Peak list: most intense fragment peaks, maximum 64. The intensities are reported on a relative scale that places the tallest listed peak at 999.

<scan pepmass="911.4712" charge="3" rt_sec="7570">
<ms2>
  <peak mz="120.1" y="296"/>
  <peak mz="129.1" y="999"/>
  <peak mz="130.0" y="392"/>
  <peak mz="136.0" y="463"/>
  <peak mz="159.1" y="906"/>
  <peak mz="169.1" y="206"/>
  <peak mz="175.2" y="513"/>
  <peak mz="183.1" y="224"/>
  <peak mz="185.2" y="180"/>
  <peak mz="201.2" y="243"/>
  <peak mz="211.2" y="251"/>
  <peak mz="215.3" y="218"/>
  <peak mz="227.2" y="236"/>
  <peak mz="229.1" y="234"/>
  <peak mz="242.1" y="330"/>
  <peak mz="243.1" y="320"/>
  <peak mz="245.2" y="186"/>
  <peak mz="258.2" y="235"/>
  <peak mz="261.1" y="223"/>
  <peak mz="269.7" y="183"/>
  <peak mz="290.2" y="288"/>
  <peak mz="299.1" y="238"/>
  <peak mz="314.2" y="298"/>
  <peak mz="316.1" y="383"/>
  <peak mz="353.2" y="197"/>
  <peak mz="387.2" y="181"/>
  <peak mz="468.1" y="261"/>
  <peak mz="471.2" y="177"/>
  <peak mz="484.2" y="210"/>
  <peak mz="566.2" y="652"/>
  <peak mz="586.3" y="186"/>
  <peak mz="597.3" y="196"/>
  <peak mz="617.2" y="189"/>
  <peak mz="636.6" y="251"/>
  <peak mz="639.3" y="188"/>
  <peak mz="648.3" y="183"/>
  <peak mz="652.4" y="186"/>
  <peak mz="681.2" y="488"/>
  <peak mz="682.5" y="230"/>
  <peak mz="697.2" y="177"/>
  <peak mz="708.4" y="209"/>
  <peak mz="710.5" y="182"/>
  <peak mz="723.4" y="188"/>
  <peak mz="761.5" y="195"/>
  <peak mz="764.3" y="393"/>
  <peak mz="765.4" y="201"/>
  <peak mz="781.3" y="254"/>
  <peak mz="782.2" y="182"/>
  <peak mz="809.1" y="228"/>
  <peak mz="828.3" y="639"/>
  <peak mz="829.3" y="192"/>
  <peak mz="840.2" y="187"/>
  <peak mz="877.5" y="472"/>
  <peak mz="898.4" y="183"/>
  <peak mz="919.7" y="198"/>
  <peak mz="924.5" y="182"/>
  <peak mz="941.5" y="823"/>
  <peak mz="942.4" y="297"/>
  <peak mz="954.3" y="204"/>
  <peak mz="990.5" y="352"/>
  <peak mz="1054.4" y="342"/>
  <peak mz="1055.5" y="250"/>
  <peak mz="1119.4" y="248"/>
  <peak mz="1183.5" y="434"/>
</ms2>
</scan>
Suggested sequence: LKPLLAANQVDEAWEILM[Oxidation]DYIDR, confident
PTMs: oxidation on M18; Chemical formula: C123H194N30O38S; Calculated monoisotopic mass: 2731.3891 Da; Mass error: +1.0 ppm; Explained intensity: 38%; Species: Salmonella phage; Order taken from the database: L1-K2, P3-A13, Y20-I21
Labelled peaks: imm. Y 136.0, imm. W 159.1, y(1) 175.2, b(2) 242.1, y(2) 290.2, y(7) 2+ 471.2, y(4) 566.2, y(5) 681.2, b(13) 2+ 682.5, y(6) 828.3, y(6) 13C 829.3, b(15) 2+ 840.2, y(7) 941.5, y(7) 13C 942.4, y(8) 1054.4, y(8) 13C 1055.5, y(9) 1183.5

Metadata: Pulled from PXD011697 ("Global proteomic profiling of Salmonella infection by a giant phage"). The sample was obtained from Salmonella phage SPN3US. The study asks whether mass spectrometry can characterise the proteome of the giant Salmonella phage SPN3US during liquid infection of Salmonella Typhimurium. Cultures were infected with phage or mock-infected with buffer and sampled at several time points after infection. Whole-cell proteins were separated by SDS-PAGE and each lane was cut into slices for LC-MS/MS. Sample conditions: material: cells; medium: M9CA medium with glucose. The proteins underwent trypsin digestion. The instrument in this experiment was Orbitrap Fusion Lumos. Fragments were measured at unit resolution, so match them within 0.5 m/z.